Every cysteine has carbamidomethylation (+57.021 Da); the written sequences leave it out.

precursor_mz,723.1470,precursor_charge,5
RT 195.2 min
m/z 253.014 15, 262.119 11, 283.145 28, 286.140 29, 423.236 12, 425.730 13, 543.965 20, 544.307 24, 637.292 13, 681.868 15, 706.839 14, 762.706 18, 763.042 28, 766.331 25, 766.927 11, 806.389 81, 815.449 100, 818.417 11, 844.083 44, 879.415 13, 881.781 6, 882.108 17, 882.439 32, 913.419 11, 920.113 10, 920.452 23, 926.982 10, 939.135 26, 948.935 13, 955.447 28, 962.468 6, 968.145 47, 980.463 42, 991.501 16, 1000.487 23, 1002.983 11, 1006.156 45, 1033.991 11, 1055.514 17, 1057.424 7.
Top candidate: GDIYFNSGDLLMIDRENFVYFHDRVGDTFR 90%
Chemical formula: C163H235N43O49S
Calculated mass: 3610.6940 Da
Cleavages seen: 12 of 29
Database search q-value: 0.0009
Protein: Long-chain fatty acid transport protein 2 (Slc27a2, O35488)
Position in protein: 457-486
Organism: Mus musculus
Observed mass: 3610.699 Da
Order not fixed by the main ion series: G1-I3, Y4-F5, I13-V19, Y20-D23, R24-D27, T28-R30
Fragment annotation:
m/z 253.014 15 "unassigned", 262.119 11 "unassigned", 283.145 28 "unassigned", 286.140 29 "b3", 423.236 12 "y3", 425.730 13 "y7 2+", 543.965 20 "unassigned", 544.307 24 "unassigned", 637.292 13 "unassigned", 681.868 15 "unassigned", 706.839 14 "y11 2+", 762.706 18 "y18 3+", 763.042 28 "y18 3+ 13C", 766.331 25 "unassigned", 766.927 11 "unassigned", 806.389 81 "y19 3+", 815.449 100 "unassigned", 818.417 11 "unassigned", 844.083 44 "y20 3+", 879.415 13 "unassigned", 881.781 6 "y21 3+", 882.108 17 "y21 3+ 13C", 882.439 32 "y21 3+ 13C2", 913.419 11 "unassigned", 920.113 10 "y22 3+", 920.452 23 "y22 3+ 13C", 926.982 10 "unassigned", 939.135 26 "y23 3+", 948.935 13 "unassigned", 955.447 28 "unassigned", 962.468 6 "unassigned", 968.145 47 "y24 3+", 980.463 42 "unassigned", 991.501 16 "unassigned", 1000.487 23 "unassigned", 1002.983 11 "unassigned", 1006.156 45 "y25 3+", 1033.991 11 "unassigned", 1055.514 17 "unassigned", 1057.424 7 "unassigned".

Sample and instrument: The sample originates from Mus musculus. Recorded for this sample: material: primary hepatocytes; genotype: liver-specific Cluh knockout. The digest was prepared with trypsin. Fragment spectra were generated by HCD and measured on Q Exactive.